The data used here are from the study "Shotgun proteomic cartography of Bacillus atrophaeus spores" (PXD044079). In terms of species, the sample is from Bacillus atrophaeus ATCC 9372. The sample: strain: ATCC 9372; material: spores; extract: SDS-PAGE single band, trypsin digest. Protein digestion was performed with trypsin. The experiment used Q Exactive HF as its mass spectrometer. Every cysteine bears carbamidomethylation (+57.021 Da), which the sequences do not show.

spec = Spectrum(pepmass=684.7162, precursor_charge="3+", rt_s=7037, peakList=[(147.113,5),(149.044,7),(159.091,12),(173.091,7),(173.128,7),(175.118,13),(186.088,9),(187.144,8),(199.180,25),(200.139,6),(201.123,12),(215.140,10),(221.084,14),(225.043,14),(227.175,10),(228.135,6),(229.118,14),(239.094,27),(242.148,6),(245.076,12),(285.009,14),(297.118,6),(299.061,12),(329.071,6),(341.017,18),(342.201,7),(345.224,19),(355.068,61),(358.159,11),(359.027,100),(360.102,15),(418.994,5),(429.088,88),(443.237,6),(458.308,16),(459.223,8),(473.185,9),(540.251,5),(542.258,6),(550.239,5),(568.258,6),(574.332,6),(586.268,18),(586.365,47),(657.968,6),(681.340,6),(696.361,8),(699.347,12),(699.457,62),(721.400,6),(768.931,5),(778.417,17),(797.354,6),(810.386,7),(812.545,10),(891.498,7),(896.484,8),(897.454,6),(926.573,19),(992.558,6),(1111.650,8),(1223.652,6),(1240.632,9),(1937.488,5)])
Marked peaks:
699.457,y6
586.365,y5
199.180,a2
345.224,y3
926.573,y8
586.268,b5
458.308,y4
360.102,int(DED)
175.118,y1
699.347,b6
358.159,int(LDE)
812.545,y7
227.175,b2
473.185,int(LDED)
1111.650,y10
342.201,b3
681.340,b6-H2O
1223.652,y11-NH3
568.258,b5-H2O
Candidate peptides:
1. LLDEDIIEGQNLIQLGIR	0.99
Mass error: +0.2 ppm; Explained intensity: 34%
Probable second peptide in the scan: DIFTIGFAIQSR [z=2] - b2 229.118, y5 574.332, y6 721.400, y7 778.417, y8 891.498